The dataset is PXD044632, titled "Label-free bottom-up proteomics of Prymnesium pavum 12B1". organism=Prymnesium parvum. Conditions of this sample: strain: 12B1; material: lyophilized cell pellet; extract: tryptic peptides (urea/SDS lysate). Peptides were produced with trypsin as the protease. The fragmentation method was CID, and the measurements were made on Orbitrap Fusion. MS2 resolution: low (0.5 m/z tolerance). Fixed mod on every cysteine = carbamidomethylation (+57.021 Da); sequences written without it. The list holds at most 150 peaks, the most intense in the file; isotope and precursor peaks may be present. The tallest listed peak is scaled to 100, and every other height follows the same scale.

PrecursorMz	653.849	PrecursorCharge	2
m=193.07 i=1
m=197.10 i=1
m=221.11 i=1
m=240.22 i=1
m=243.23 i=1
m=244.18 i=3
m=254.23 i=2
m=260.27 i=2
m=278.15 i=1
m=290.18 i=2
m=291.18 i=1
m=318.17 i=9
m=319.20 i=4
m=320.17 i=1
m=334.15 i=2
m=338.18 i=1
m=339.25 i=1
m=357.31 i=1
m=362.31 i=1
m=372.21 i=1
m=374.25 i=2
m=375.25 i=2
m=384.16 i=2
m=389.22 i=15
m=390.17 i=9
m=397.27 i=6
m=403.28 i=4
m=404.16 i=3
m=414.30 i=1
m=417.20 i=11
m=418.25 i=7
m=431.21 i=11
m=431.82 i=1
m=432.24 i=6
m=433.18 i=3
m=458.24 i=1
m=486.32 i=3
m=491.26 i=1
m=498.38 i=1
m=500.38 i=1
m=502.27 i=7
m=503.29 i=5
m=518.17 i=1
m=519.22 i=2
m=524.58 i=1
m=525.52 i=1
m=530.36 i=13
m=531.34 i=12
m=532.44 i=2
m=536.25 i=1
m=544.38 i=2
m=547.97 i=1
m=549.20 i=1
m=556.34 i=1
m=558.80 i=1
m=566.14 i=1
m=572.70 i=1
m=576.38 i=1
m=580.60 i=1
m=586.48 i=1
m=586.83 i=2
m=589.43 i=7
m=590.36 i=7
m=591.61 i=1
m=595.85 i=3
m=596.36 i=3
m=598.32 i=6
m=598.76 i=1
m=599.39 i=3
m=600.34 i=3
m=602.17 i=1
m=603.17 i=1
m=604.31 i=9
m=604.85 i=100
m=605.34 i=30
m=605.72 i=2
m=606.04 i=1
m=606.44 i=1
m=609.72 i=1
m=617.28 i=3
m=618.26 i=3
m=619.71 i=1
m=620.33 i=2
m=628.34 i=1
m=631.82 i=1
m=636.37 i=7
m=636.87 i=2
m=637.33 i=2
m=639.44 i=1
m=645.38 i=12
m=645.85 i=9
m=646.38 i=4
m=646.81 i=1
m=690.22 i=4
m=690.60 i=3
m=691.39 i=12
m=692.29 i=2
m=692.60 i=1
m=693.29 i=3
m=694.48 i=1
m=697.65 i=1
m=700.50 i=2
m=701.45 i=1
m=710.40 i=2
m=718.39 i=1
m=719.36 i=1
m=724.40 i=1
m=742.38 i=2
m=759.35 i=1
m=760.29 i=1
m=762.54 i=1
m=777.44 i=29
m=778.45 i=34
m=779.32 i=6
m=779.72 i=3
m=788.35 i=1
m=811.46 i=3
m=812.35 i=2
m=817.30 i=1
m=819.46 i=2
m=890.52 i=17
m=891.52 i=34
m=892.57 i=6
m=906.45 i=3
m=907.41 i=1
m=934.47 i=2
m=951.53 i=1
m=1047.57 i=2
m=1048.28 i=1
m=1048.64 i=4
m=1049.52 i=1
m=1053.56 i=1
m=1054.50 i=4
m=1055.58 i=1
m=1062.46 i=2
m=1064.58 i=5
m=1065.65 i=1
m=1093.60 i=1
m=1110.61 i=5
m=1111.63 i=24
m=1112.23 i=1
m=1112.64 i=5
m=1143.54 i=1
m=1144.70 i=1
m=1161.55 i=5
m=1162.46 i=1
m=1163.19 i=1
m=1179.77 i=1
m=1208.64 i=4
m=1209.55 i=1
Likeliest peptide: VPGYLSTSQNLK 0.99
Modified residues: none; Calculated mass: 1305.6929 Da; Matched intensity: 17%; Bond coverage: 7 of 11; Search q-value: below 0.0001; Stretches of unproven order: G3-Y4, Q9-K12
Assignments:
* 389.22 = a4 or y7++
* 417.20 = b4
* 502.27 = y4
* 530.36 = b5
* 589.43 = y5
* 604.31 = y11++
* 617.28 = b6
* 777.44 = y7
* 890.52 = y8
* 1110.61 = y10